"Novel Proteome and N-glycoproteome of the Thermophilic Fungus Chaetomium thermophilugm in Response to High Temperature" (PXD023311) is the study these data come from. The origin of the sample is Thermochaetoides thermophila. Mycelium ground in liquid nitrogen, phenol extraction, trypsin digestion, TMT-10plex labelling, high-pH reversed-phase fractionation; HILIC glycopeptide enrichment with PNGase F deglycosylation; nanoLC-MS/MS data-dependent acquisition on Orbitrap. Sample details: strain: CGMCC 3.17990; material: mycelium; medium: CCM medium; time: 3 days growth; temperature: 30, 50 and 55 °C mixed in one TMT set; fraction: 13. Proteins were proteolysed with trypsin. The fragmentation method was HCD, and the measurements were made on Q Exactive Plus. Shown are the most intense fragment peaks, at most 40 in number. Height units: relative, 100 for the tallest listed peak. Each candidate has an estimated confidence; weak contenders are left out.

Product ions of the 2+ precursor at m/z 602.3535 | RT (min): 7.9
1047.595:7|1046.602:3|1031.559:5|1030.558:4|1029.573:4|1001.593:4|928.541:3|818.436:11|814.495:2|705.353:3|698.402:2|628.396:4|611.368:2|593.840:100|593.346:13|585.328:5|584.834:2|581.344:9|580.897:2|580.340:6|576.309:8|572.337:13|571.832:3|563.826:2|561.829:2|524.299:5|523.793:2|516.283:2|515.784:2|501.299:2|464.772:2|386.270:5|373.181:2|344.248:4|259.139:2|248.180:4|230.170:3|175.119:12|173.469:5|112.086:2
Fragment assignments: 175.119 y(1)+; 576.309 y(5)+; 705.353 y(6)+; 818.436 y(7)+; 386.270 b(1)+; 628.396 b(3)+; 814.495 b(5)+; 928.541 b(6)+; 464.772 b(6)++; 259.139 y(2)-NH3+; 373.181 y(3)-NH3+; 611.368 b(3)-NH3+; 698.402 b(4)-NH3+; 593.346 precursor-H2O++; 593.840 precursor-NH3++; 112.086 imm(R-NH3); 230.170 cleaved tag
First choice: (+229.16)-RLESVNTR
Probability correct: 99%
Alternatives: nothing close
Chemical formula: C47[13C]4H91N16[15N]O16
Monoisotopic mass: 1202.6934 Da
Precursor mass error: -0.8 ppm
Share of listed intensity explained: 65%
Cleavages seen: 6 of 7
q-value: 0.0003
From protein: Fatty acid synthase subunit alpha (CTHT_0037740, G0S866)
Position in protein: 1737-1744
Observed mass: 1202.692 Da